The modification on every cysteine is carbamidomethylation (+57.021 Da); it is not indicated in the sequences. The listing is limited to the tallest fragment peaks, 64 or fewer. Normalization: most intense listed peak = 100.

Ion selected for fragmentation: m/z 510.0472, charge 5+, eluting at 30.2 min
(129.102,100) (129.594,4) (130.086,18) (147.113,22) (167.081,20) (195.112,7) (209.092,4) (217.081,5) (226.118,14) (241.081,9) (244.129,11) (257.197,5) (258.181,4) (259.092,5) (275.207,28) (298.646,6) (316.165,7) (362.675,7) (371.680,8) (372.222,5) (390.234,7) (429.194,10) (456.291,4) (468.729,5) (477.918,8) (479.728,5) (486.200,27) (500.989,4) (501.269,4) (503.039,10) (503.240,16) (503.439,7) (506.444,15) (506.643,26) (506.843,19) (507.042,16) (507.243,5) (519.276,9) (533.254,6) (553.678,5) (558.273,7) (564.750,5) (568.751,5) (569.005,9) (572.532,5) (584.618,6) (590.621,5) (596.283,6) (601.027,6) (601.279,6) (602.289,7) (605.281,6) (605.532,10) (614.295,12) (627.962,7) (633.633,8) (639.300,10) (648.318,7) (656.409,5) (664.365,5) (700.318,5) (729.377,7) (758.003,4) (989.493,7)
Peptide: [-17.0265]-QMKDKQDEEQRLKEEEEDKK 99%
PTMs: cyclisation to pyroglutamate on the N-terminus
Chemical formula: C104H172N30O42S
Calculated monoisotopic mass: 2545.1966 Da
Mass error: +1.2 ppm
Matched intensity: 62%
Protein match: Calreticulin (CALR, P27797)
Protein's organism: Homo sapiens
Annotation: {"y1": 147.11, "y2": 275.21, "y3": 390.23, "y4": 519.28, "y5": 648.32, "y11+++": 477.92, "y14+++": 602.29, "b4": 486.20, "b5": 614.30, "b6++": 371.68, "b7++": 429.19, "b11++": 700.32, "b14+++": 590.62, "b15+++": 633.63, "b18+++": 758.00, "y1-H2O": 129.10, "y1-NH3": 130.09, "y2-H2O": 257.20, "y2-NH3": 258.18, "y2-NH3++": 129.59, "y3-H2O": 372.22, "y4-H2O": 501.27, "b5-H2O": 596.28, "b5-H2O++": 298.65, "b6-H2O++": 362.68, "parent-H2O^5": 506.44, "parent-NH3^5": 506.64, "parent-NH3^5 isotope": 506.84, "parent-NH3^5 2nd isotope": 507.04, "parent-NH3^5 3rd isotope": 507.24}

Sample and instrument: Sample organism: Homo sapiens. Sample conditions: clinical group: histologically normal; time: fetal; material: liver; extract: basic reversed-phase peptide fractionation; method: basic reversed-phase fractionation, LTQ Orbitrap Elite; fraction: 22. Cleaved with trypsin. Note that fragmentation was by HCD.